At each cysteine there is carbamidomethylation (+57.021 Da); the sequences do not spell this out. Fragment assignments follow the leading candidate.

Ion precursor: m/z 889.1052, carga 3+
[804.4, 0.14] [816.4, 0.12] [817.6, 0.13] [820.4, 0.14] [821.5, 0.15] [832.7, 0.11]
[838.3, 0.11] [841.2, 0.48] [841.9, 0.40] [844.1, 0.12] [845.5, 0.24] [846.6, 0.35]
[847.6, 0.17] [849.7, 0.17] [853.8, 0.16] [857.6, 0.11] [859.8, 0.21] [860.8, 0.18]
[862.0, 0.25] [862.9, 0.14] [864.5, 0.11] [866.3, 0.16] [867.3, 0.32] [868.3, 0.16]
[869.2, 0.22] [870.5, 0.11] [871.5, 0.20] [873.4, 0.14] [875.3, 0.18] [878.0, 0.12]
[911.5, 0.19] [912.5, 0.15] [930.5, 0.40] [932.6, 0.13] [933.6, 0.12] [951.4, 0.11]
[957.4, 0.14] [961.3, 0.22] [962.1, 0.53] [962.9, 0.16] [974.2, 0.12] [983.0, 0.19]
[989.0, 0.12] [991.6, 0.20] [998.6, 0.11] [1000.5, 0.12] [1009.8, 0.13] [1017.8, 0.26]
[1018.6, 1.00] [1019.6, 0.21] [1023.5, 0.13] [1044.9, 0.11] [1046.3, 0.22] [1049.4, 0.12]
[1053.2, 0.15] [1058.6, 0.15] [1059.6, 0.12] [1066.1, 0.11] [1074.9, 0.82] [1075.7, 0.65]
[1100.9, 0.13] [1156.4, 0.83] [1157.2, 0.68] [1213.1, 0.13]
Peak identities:
1058.6  y9+
846.6  y13++
1074.9  y17++
1156.4  y18++ +Y
841.2  y20+++ +PI
845.5  b8+
804.4  b13++
1059.6  y9+ isotope
Best candidate: SGPIYIITEYCFYGDLVNYLHK
Match confidence: probable, 90%
Alternatives: n/a
Elemental formula: C126H181N27O35S; Calculated monoisotopic mass: 2664.2934 Da; Error: +0.1 ppm; Explained intensity: 21%; Stretches of unproven order: S1-G2, P3-I4, I6-T8, Y10-Y13, G14-K22

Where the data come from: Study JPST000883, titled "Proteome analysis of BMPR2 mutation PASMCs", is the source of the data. Organism(s): Mus musculus. Sample conditions: material: pulmonary artery smooth muscle cells; treatment: hypoxia. The digestion used trypsin. The experiment used Orbitrap Fusion ETD as its mass spectrometer. Fragment tolerance: 0.5 m/z.